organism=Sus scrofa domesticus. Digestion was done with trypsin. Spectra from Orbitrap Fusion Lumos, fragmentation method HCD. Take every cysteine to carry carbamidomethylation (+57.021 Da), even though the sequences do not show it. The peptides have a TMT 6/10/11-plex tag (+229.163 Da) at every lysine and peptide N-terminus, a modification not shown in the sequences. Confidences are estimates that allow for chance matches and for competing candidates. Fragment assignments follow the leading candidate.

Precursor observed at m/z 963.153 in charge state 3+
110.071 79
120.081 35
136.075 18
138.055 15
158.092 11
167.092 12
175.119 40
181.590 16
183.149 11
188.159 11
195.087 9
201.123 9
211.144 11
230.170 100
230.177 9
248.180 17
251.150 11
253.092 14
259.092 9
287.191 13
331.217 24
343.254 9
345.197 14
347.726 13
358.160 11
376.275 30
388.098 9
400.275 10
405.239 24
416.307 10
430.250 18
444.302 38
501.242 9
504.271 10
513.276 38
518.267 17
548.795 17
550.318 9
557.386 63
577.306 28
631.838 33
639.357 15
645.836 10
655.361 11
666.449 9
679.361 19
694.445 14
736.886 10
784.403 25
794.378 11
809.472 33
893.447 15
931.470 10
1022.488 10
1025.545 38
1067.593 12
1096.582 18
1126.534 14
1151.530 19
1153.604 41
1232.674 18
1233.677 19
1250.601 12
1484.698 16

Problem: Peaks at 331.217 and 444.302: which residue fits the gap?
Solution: That is a gap of 113.085, so it matches leucine or isoleucine (L/I) (residue mass 113.084).

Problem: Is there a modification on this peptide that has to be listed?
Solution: No, none to report.

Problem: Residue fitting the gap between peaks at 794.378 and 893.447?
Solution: The interval measures 99.069 and matches valine (V), residue mass 99.068.

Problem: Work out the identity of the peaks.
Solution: {"y1": 175.119, "y4": 518.267, "y6": 794.378, "y7": 893.447, "y8": 1022.488, "y9": 1151.530, "y10": 1250.601, "y12": 1484.698, "b1": 331.217, "b2": 444.302, "b3": 557.386, "b4": 694.445, "b4^2": 347.726, "b5": 809.472, "b5^2": 405.239, "b7": 1025.545, "b7^2": 513.276, "b8": 1096.582, "b8^2": 548.795, "b9": 1153.604, "b9^2": 577.306, "b10^2": 645.836, "y1-17": 158.092, "y4-17": 501.242, "b7-18^2": 504.271, "b12-18^2": 736.886, "a2": 416.307, "a4": 666.449, "internal GH-28": 167.092, "internal GH": 195.087, "internal LS": 201.123, "internal LH": 251.150, "internal HD": 253.092, "internal EE": 259.092, "internal VEE": 358.160, "imm(H)": 110.071, "imm(F)": 120.081, "cleaved tag": 230.170}

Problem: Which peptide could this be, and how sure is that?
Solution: TLLHDTDAGHLSFVEEVFENQTR 99%
Looks chimeric with: AEPQEFQASPLLLPAPTQVPQPAAR (3+), giving b2 430.250, y6 639.357, b4 655.361, b5 784.403, b6 931.470, y12 1232.674